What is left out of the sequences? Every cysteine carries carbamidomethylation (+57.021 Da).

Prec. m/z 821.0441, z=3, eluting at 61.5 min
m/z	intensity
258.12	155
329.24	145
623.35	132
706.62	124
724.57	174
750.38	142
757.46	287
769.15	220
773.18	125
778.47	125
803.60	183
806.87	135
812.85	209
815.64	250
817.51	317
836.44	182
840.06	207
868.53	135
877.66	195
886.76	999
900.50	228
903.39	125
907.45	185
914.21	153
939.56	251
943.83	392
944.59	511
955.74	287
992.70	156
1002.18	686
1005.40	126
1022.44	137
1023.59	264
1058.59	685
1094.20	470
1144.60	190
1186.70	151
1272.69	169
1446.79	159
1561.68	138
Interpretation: SSTALDDPLDSSSYWSKDLSMR (prob. 0.90)
Calculated mass: 2460.1115 Da
Error: -0.4 ppm
Measured neutral mass: 2460.110 Da
Order not fixed by the main ion series: S1-D6, P8-L9, S13-Y14, S16-R22
Fragment matches:
m/z 258.12: b3-H2O
m/z 329.24: b4-H2O
m/z 836.44: y7
m/z 877.66: y15-H2O++
m/z 886.76: y15++
m/z 900.50: b9
m/z 943.83: y16++
m/z 992.70: y17-H2O++
m/z 1005.40: y8-NH3
m/z 1022.44: y8
m/z 1272.69: y10
m/z 1446.79: y12
m/z 1561.68: y13

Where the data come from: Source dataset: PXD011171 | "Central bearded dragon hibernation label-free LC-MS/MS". Sample origin: Pogona vitticeps. The study profiles transcriptome and proteome changes across the hibernation season in a reptile, the central bearded dragon. Brain, heart and skeletal muscle were taken from three male animals per time point; proteomics compared late hibernation with 2 months post-arousal using label-free quantification. Digested with trypsin. MS used: Orbitrap Fusion Lumos. Fragment m/z values are accurate only to about 0.5.